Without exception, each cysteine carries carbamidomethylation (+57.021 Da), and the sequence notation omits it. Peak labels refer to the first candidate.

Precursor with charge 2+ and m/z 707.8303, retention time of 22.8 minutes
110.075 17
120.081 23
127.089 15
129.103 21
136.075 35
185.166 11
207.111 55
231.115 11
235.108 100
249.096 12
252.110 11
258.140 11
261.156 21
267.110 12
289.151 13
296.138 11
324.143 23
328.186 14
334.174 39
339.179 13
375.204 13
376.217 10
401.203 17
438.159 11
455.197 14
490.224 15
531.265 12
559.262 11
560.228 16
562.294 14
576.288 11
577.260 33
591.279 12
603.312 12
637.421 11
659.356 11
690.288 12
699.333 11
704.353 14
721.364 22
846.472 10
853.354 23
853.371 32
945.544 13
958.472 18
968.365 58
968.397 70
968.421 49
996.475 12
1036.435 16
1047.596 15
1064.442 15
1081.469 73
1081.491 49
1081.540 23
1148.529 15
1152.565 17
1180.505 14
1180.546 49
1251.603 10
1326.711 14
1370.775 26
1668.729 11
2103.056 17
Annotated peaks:
120.081	F immonium
129.103	y1-H2O+
136.075	Y immonium
207.111	a2+
235.108	b2+
261.156	y2+
328.186	int VLD
334.174	b3+
375.204	y3+
490.224	y4+
560.228	y5-NH3+
562.294	b5+
577.260	y5+
853.371	y7+
968.397	y8+
1064.442	y9-NH3+
1081.469	y9+
1180.546	y10+
1251.603	y11+
Sequences that fit: {"YAVLDFESDNNK": "90%"}
Mods: none; Calculated mass: 1413.6412 Da; Share of listed intensity explained: 47%; Bond coverage: 9 of 11; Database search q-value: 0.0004; Neutral mass: 1413.646 Da; Stretches of unproven order: F6-E7, N11-K12

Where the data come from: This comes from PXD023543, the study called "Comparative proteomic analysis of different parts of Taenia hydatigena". Organism(s): Taenia hydatigena. The peptides come from proteins digested with trypsin. What were the spectra measured on? TripleTOF 5600.